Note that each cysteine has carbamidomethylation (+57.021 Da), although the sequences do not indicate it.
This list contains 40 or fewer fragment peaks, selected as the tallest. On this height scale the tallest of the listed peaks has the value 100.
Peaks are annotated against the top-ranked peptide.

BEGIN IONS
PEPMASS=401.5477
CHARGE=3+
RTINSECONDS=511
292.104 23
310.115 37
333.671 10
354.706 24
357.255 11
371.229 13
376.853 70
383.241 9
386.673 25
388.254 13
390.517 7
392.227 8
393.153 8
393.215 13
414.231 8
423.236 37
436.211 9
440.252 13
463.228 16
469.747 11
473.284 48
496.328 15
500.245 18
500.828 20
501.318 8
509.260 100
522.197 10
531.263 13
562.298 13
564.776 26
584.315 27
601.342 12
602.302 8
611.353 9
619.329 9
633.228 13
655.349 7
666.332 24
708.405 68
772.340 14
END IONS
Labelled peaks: y4 at 473.284; y5 +Q at 601.342; b3 +KEL at 371.229; b4 +C at 531.263; b5 +A at 602.302; y5-NH3 at 584.315; y6-NH3 at 655.349
Candidate peptides: {"KELCAQAQVR": "probable"}
Formula: C49H87N17O16S | Theoretical neutral mass: 1201.6237 Da | Intensity explained: 15% | Bonds covered: 4 of 9 | Protein match: Serine-threonine protein kinase (MXAN_1088, Q1DDC5) | Position in protein: 291-300 | Taxon: Myxococcus xanthus | Precursor neutral mass: 1201.621 Da
Further peaks fit a co-eluting peptide: GEGDHPDIHVK [z=3] - y3 at 383.241; y4 at 496.328; y5 at 611.353; y6 at 708.405

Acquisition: The analysed material came from Myxococcus xanthus DK 1622. The sample: strain: DK1622 background; material: cells. The enzyme used for digestion was trypsin. The measurements used Orbitrap Exploris 480 as the mass spectrometer and HCD for fragmentation.